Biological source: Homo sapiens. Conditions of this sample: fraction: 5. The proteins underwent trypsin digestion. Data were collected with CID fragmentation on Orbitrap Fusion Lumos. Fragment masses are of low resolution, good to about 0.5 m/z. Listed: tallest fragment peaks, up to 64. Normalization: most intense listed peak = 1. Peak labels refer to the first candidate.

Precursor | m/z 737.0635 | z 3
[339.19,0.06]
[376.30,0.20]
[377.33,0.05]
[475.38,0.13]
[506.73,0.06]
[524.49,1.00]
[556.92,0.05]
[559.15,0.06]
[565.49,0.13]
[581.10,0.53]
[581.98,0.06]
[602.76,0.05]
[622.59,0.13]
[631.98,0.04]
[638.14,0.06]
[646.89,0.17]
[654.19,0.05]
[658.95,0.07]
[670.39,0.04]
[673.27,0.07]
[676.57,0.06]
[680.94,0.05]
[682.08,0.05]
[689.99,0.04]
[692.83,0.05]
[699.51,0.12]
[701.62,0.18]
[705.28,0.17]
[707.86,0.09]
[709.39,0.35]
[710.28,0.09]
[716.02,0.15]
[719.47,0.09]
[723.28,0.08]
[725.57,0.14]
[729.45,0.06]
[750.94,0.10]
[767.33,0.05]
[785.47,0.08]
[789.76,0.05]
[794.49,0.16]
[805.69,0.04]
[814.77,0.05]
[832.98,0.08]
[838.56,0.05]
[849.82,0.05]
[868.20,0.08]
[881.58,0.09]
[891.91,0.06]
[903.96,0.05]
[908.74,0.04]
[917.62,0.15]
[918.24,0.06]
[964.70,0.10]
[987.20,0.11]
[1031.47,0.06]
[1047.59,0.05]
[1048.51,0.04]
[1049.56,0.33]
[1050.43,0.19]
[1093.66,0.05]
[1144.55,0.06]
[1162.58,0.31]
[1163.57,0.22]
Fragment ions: {"376.30": "y1 +K[+229.1629]", "475.38": "y2 +V", "709.39": "y4 +SM[+15.9949]", "1047.59": "y7 +PQL", "524.49": "y7^2", "581.10": "y8^2 +L", "658.95": "y10^2 +GV", "832.98": "y13^2 +SC[+57.0215]T", "1049.56": "b11", "1162.58": "b12 +L", "750.94": "b15^2 +PQL", "794.49": "b16^2 +S", "868.20": "b17^2 +M[+15.9949]", "917.62": "b18^2 +V", "1031.47": "b11-18", "1144.55": "b12-18", "785.47": "b16-18^2", "377.33": "y1 M+1", "710.28": "y4 M+1", "1050.43": "b11 M+1", "1163.57": "b12 M+1"}
Best hit: TSGVVTSC[+57.0215]TGVLPQLSM[+15.9949]VK[+229.1629]
Estimated confidence: very high, 99%
Could also be: none
Modified residues: carbamidomethylation on C8, oxidation on M17 and a TMT 6/10/11-plex tag on K19; Calculated mass: 2208.1697 Da; Precursor mass error: -0.5 ppm; Intensity explained: 57%